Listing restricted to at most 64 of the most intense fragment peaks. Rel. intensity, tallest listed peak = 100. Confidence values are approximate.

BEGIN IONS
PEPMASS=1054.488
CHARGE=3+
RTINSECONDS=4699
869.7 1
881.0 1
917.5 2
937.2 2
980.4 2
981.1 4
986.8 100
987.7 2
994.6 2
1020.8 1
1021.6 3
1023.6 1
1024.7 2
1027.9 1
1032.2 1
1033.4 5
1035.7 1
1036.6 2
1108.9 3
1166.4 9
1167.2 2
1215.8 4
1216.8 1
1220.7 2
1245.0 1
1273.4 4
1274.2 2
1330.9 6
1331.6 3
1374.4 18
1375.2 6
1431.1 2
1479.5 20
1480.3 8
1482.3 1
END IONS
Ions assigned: 1108.9 -> y21^2, 1166.4 -> y22^2, 1215.8 -> y23^2, 1273.4 -> y24^2, 1330.9 -> y25^2, 1374.4 -> y26^2, 1479.5 -> y28^2, 986.8 -> y28^3
Peptide: GM[+15.9949]PLSDDVDLDDLADDTHGFVGADIEALTK
ID confidence: probable
Modifications: oxidation on M2 | Elemental formula: C134H209N33O53S | Explained intensity: 73% | Bonds covered: 7 of 29 | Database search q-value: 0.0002 | Source protein: CDC48 family AAA ATPase (FQA18_03900, A0A558GDU7) | Protein positions: 372-401 | Neutral mass: 3160.442 Da

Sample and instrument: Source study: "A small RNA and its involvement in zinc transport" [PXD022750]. The sample is from Haloferax volcanii. Cells lysed by sonication; cytosolic and membrane fractions separated by ultracentrifugation; 20 µg protein by 1D SDS-PAGE, 10 gel slices, in-gel trypsin digestion; C18 nano-LC (EASY-nLC II), 86 min gradient, LTQ Orbitrap Velos Pro, label-free. Peptides were produced with trypsin as the protease. The instrument was LTQ Orbitrap Velos, and the fragmentation method was CID. Low-resolution MS/MS; allow 0.5 m/z on fragment masses.